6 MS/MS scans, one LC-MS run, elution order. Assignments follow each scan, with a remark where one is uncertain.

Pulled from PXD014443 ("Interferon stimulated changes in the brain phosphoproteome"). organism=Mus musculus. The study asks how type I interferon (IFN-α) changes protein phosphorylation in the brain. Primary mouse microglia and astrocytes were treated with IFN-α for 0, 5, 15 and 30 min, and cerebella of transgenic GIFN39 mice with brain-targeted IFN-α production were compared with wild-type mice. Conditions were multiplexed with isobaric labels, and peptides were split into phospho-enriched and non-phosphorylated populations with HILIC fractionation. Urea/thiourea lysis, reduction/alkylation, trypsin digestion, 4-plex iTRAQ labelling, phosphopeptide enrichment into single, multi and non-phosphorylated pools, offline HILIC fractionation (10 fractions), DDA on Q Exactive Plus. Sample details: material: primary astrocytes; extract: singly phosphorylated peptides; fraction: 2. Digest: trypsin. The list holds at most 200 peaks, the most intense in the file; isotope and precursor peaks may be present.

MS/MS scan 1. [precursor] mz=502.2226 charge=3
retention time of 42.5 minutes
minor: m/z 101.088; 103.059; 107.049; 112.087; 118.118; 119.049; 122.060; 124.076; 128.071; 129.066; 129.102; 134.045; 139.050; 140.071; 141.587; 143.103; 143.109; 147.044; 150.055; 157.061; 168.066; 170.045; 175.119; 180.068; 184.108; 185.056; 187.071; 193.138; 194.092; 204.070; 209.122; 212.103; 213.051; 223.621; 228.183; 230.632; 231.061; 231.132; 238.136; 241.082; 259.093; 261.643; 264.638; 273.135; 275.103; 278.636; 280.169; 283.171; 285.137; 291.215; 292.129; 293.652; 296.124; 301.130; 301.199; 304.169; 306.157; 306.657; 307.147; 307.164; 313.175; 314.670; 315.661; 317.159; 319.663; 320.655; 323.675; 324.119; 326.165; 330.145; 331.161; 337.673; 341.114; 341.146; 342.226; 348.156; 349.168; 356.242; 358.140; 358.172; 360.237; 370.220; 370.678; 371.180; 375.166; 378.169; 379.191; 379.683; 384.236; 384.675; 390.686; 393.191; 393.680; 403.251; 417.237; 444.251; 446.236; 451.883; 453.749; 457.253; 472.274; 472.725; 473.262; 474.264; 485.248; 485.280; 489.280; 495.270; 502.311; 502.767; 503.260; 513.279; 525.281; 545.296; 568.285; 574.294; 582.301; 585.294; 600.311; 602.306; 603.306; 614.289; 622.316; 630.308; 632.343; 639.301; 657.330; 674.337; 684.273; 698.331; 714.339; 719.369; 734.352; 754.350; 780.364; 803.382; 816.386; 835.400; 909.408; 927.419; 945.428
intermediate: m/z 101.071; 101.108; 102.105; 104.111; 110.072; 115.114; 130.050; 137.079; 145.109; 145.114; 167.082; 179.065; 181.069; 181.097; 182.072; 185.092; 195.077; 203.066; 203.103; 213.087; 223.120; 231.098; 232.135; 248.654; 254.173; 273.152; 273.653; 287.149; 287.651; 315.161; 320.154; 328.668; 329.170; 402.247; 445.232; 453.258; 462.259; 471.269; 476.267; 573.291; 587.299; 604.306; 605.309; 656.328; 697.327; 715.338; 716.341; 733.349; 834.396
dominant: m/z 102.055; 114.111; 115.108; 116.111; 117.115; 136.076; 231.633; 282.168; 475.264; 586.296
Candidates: {"[iTRAQ4plex]-HYQTEEK[iTRAQ4plex]S[Phospho]D": "99%"}
Source protein: General transcription factor IIF subunit 2 (Gtf2f2, Q8R0A0)
Protein positions: 241-249
Neutral mass: 1503.646 Da
Stretches of unproven order: E6-S8
Fragment assignments:
101.071: immonium Q
102.055: immonium E
103.059: immonium E iso1
110.072: immonium H
114.111: reporter
115.108: reporter
115.114: reporter
116.111: reporter
117.115: reporter
118.118: reporter iso1
134.045: y1
136.076: immonium Y
137.079: immonium Y iso1
141.587: b1²⁺
145.109: whole tag
203.066: y2-H3PO4
203.103: int. TE-CO
204.070: y2-H3PO4 iso1
213.087: int. TE-H2O
223.120: b2²⁺
223.621: b2²⁺ iso1
231.098: int. TE
238.136: y3-H3PO4²⁺
241.082: int. EE-H2O
254.173: a1
259.093: int. EE
278.636: b3-NH3²⁺
282.168: b1
283.171: b1 iso1
287.149: b3²⁺
287.651: b3²⁺ iso1
292.129: int. YQ
328.668: b4-H2O²⁺
329.170: b4-H2O²⁺ iso1
337.673: b4²⁺
384.236: int. EK[iTRAQ4plex]-H2O
393.191: b5-H2O²⁺
393.680: b5-NH3²⁺
402.247: int. EK[iTRAQ4plex]
403.251: int. EK[iTRAQ4plex] iso1
417.237: a2
445.232: b2
446.236: b2 iso1
475.264: y3-H3PO4
476.267: y3-H3PO4 iso1
545.296: a3
573.291: b3
574.294: b3 iso1
604.306: y4-H3PO4
605.309: y4-H3PO4 iso1
656.328: b4-H2O
657.330: b4-H2O iso1
674.337: b4
684.273: y4-H2O
733.349: y5-H3PO4
734.352: y5-H3PO4 iso1
803.382: b5
834.396: y6-H3PO4
835.400: y6-H3PO4 iso1

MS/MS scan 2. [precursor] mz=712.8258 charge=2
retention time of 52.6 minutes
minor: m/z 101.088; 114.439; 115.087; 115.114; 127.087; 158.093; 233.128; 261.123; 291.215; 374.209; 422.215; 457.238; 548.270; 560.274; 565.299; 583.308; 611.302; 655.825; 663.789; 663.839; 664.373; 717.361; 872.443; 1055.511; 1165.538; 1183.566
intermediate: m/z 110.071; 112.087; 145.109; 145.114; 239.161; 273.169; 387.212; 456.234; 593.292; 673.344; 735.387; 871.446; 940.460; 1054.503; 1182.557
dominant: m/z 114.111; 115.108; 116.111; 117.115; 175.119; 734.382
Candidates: {"[iTRAQ4plex]-QNS[Phospho]HPYLADR": "99%"}
Source protein: RNA-binding protein 7 (Rbm7, Q9CQT2)
Protein positions: 201-210
Neutral mass: 1423.637 Da
Stretches of unproven order: P5-D9
Fragment assignments:
110.071: immonium H
112.087: immonium R-NH3
114.111: reporter
115.108: reporter
115.114: reporter
116.111: reporter
117.115: reporter
145.109: whole tag
158.093: y1-NH3
175.119: y1
233.128: int. PY-CO
261.123: int. PY
273.169: b1
374.209: int. PYL
387.212: b2
456.234: b3-H3PO4
457.238: b3-H3PO4 iso1
560.274: int. PYLAD
593.292: b4-H3PO4
663.839: precursor-H3PO4²⁺
717.361: y6-NH3
734.382: y6
735.387: y6 iso1
871.446: y7
872.443: y7 iso1
940.460: y8-H3PO4
1054.503: y9-H3PO4
1055.511: y9-H3PO4 iso1

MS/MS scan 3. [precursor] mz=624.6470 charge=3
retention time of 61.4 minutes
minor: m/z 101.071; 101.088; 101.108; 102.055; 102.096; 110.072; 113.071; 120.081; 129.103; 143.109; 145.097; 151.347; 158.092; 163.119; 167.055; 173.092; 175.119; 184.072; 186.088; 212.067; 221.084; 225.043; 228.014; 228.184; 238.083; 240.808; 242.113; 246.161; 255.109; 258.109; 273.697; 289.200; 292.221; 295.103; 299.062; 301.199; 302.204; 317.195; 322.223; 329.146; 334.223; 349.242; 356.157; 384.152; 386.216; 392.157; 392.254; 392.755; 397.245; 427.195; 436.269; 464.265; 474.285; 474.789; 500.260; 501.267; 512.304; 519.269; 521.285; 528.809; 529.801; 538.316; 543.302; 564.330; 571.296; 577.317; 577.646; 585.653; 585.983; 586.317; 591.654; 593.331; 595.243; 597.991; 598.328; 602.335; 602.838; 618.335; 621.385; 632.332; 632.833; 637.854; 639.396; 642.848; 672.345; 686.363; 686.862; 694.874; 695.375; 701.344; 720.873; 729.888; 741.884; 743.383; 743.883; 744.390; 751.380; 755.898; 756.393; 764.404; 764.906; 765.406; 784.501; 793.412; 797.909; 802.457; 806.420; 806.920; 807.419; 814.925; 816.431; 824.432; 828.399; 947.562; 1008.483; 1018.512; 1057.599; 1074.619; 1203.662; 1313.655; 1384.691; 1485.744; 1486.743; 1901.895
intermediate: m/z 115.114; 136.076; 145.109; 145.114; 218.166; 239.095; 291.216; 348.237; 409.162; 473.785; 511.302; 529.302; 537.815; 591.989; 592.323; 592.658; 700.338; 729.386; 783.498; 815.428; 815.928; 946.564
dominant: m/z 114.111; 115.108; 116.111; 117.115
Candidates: {"[iTRAQ4plex]-TAS[Phospho]NAEQYK[iTRAQ4plex]YGK[iTRAQ4plex]": "99%"}
Source protein: Actin filament-associated protein 1 (Afap1, Q80YS6)
Protein positions: 547-558
Neutral mass: 1870.919 Da
Stretches of unproven order: none
Fragment assignments:
101.071: immonium Q
102.055: immonium E
114.111: reporter
115.108: reporter
115.114: reporter
116.111: reporter
117.115: reporter
136.076: immonium Y
145.109: whole tag
158.092: int. NA-CO
186.088: int. NA
218.166: a1
246.161: b1
258.109: int. EQ
289.200: a2
291.216: y1
292.221: y1 iso1
317.195: b2
329.146: int. AEQ
348.237: y2
349.242: y2 iso1
386.216: b3-H3PO4
392.254: y4²⁺
392.755: y4²⁺ iso1
436.269: int. YK[iTRAQ4plex]
473.785: y5²⁺
474.285: y5²⁺ iso1
474.789: y5²⁺ iso2
500.260: b4-H3PO4
501.267: b4-H3PO4 iso1
511.302: y3
512.304: y3 iso1
529.302: y6-NH3²⁺
529.801: y6-NH3²⁺ iso1
537.815: y6²⁺
538.316: y6²⁺ iso1
564.330: int. QYK[iTRAQ4plex]
571.296: b5-H3PO4
591.989: precursor-H3PO4³⁺
592.323: precursor-H3PO4³⁺ iso1
592.658: precursor-H3PO4³⁺ iso2
602.335: y7²⁺
602.838: y7²⁺ iso1
632.332: b9-H3PO4²⁺
632.833: b9-H3PO4²⁺ iso1
637.854: y8²⁺
686.363: y9-NH3²⁺
686.862: y9-NH3²⁺ iso1
694.874: y9²⁺
695.375: y9²⁺ iso1
700.338: b6-H3PO4
701.344: b6-H3PO4 iso1
729.386: y10-H3PO4²⁺
729.888: y10-H3PO4²⁺ iso1
764.906: y11-H3PO4²⁺
765.406: y11-H3PO4²⁺ iso1
783.498: y4
784.501: y4 iso1
828.399: b7-H3PO4
946.564: y5
947.562: y5 iso1
1057.599: y6-NH3
1074.619: y6
1203.662: y7

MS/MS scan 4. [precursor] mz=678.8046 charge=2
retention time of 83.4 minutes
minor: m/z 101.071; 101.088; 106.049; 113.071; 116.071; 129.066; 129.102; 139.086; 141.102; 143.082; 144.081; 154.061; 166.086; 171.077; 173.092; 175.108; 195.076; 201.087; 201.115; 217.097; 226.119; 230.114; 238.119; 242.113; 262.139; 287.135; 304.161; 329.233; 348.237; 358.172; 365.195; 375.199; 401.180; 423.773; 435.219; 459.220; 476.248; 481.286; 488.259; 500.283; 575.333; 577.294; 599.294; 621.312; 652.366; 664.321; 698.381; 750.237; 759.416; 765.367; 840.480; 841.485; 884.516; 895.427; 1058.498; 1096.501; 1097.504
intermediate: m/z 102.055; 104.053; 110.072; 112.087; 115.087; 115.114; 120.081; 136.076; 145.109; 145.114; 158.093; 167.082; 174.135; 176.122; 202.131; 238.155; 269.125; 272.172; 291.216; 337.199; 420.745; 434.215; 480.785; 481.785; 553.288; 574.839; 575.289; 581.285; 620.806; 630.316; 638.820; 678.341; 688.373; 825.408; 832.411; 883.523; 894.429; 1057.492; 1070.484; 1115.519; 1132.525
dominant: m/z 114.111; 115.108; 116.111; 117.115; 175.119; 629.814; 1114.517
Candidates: {"[iTRAQ4plex]-GYS[Phospho]FTTTAER": "98%"}
Neutral mass: 1355.595 Da
Stretches of unproven order: F4-T5
Fragment assignments:
102.055: immonium E
112.087: immonium R-NH3
114.111: reporter
115.108: reporter
115.114: reporter
116.111: reporter
117.115: reporter
120.081: immonium F
136.076: immonium Y
145.109: whole tag
158.093: y1-NH3
173.092: int. TA
174.135: a1
175.119: y1
176.122: y1 iso1
201.087: int. AE
202.131: b1
287.135: y2-NH3
304.161: y2
337.199: a2
358.172: y3-NH3
365.195: b2
375.199: y3
434.215: b3-H3PO4
435.219: b3-H3PO4 iso1
459.220: y4-NH3
476.248: y4
577.294: y5
581.285: b4-H3PO4
629.814: precursor-H3PO4²⁺
630.316: precursor-H3PO4²⁺ iso1
825.408: y7
894.429: y8-H3PO4
895.427: y8-H3PO4 iso1
1057.492: y9-H3PO4
1058.498: y9-H3PO4 iso1

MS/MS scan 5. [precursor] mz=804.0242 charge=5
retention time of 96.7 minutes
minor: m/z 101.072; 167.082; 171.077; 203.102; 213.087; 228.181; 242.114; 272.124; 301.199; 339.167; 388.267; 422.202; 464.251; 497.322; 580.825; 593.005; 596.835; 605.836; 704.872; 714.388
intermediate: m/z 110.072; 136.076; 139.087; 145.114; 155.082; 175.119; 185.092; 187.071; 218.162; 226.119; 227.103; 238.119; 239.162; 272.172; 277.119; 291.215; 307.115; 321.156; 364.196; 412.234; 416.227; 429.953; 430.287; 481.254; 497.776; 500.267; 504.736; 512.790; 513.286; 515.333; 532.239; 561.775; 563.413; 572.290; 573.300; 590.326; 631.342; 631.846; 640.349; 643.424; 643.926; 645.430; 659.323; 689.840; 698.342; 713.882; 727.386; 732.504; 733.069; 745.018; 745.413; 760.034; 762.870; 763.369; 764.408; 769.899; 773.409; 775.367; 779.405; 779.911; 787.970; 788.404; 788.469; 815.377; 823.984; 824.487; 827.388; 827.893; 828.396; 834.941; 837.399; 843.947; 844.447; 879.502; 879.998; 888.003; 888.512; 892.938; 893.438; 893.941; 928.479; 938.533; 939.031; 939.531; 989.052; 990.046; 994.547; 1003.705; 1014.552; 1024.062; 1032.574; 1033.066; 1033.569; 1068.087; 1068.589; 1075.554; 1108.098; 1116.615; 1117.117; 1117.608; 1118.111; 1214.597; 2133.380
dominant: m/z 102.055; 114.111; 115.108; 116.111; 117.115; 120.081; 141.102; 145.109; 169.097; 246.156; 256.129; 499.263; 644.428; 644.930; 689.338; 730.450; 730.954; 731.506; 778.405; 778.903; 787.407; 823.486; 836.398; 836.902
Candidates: {"[iTRAQ4plex]-TPSS[Phospho]PSK[iTRAQ4plex]SPASFEIPASTTEADGDGLNK[iTRAQ4plex]PAK[iTRAQ4plex]K[iTRAQ4plex]": "60%", "[iTRAQ4plex]-TPS[Phospho]SPSK[iTRAQ4plex]SPASFEIPASTTEADGDGLNK[iTRAQ4plex]PAK[iTRAQ4plex]K[iTRAQ4plex]": "30%"}
These differ only in where the modification sits.
Source protein: Transforming acidic coiled-coil-containing protein 2 (Tacc2, Q9JJG0)
Protein positions: 580-611
Neutral mass: 4015.085 Da
Fragment assignments under the best match:
102.055: immonium E
114.111: reporter
115.108: reporter
116.111: reporter
117.115: reporter
120.081: immonium F
141.102: int. PA-CO
145.109: whole tag
167.082: int. PS-H2O
169.097: int. PA
185.092: int. PS
187.071: int. AD
203.102: int. TT
218.162: a1
238.119: int. SPA-H2O
246.156: b1
256.129: int. SPA
277.119: int. FE
291.215: y1
412.234: b3-H2O
429.953: y8³⁺
430.287: y8³⁺ iso1
499.263: b4-H3PO4
500.267: b4-H3PO4 iso1
532.239: int. PASFE
561.775: b8-H2O²⁺
563.413: y2
605.836: b10-H3PO4²⁺
644.428: y8²⁺
644.930: y8²⁺ iso1
645.430: y8²⁺ iso2
689.338: b11-H2O²⁺
689.840: b11-H2O²⁺ iso1
698.342: b11²⁺
730.450: y10²⁺
730.954: y10²⁺ iso1
731.506: y4
732.504: y4 iso1
762.870: b12-H2O²⁺
763.369: b12-H2O²⁺ iso1
787.407: b13-H3PO4²⁺
787.970: y11²⁺
788.469: y11²⁺ iso1
823.486: y12²⁺
823.984: y12²⁺ iso1
824.487: y12²⁺ iso2
827.388: b13-H2O²⁺
827.893: b13-H2O²⁺ iso1
828.396: b13-H2O²⁺ iso2
836.398: b13²⁺
836.902: b13²⁺ iso1
837.399: b13²⁺ iso2
843.947: b14-H3PO4²⁺
844.447: b14-H3PO4²⁺ iso1
879.502: y13-NH3²⁺
879.998: y13-NH3²⁺ iso1
888.003: y13²⁺
888.512: y13²⁺ iso1
892.938: b14²⁺
893.438: b14²⁺ iso1
893.941: b14²⁺ iso2
938.533: y14²⁺
939.031: y14²⁺ iso1
939.531: y14²⁺ iso2
989.052: y15²⁺
1003.705: y5
1024.062: y16-NH3²⁺
1032.574: y16²⁺
1033.066: y16²⁺ iso1
1033.569: y16²⁺ iso2
1068.087: y17²⁺
1068.589: y17²⁺ iso1
1108.098: y18-NH3²⁺
1116.615: y18²⁺
1117.117: y18²⁺ iso1

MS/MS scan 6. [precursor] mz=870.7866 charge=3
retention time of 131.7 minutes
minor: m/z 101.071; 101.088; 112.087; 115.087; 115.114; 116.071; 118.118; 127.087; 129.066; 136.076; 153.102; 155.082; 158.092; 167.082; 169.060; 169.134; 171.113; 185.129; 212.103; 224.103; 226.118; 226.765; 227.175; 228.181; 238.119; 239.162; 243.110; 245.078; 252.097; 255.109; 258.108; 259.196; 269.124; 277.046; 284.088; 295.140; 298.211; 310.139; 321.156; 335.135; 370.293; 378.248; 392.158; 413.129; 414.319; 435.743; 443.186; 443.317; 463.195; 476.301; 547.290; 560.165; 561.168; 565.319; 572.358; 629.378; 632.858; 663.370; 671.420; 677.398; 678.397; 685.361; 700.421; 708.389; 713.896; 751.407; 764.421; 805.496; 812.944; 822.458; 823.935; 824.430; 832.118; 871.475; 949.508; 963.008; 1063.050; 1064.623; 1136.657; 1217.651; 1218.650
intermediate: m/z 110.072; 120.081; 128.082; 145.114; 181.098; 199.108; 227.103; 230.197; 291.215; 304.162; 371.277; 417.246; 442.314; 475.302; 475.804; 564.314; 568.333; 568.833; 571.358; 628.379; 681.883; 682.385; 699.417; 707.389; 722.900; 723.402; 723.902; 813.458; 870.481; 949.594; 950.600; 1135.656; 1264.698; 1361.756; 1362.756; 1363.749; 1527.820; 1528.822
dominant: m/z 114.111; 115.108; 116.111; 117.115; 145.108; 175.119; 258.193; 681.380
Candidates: {"[iTRAQ4plex]-IIAEGANGPTT[Phospho]PEADK[iTRAQ4plex]IFLER": "95%"}
Source protein: Glutamate dehydrogenase 1, mitochondrial (Glud1, P26443)
Protein positions: 400-420
Neutral mass: 2609.338 Da
Stretches of unproven order: G8-T11
Fragment assignments:
101.071: int. GA-CO
112.087: immonium R-NH3
114.111: reporter
115.108: reporter
115.114: reporter
116.111: reporter
117.115: reporter
118.118: reporter iso1
120.081: immonium F
127.087: int. GP-CO
129.066: int. GA
145.108: whole tag
155.082: int. GP
158.092: y1-NH3
171.113: int. PT-CO
175.119: y1
181.098: int. PT-H2O
185.129: int. IA
199.108: int. PT
227.103: int. PE
230.197: a1
243.110: int. GAN
258.108: int. AEG
258.193: b1
259.196: b1 iso1
269.124: int. NGP
304.162: y2
371.277: b2
414.319: a3
417.246: y3
442.314: b3
443.317: b3 iso1
475.302: y6²⁺
475.804: y6²⁺ iso1
476.301: y6²⁺ iso2
547.290: y4-NH3
564.314: y4
565.319: y4 iso1
568.333: y8²⁺
568.833: y8²⁺ iso1
571.358: b4
572.358: b4 iso1
628.379: b5
629.378: b5 iso1
632.858: y9²⁺
671.420: a6
677.398: y5
678.397: y5 iso1
681.380: y10²⁺
681.883: y10²⁺ iso1
682.385: y10²⁺ iso2
685.361: int. PEADK[iTRAQ4plex]
699.417: b6
700.421: b6 iso1
722.900: y11-H3PO4²⁺
723.402: y11-H3PO4²⁺ iso1
723.902: y11-H3PO4²⁺ iso2
813.458: b7
949.594: y6
950.600: y6 iso1
1064.623: y7
1135.656: y8
1136.657: y8 iso1
1264.698: y9
1361.756: y10
1362.756: y10 iso1
1363.749: y10 iso2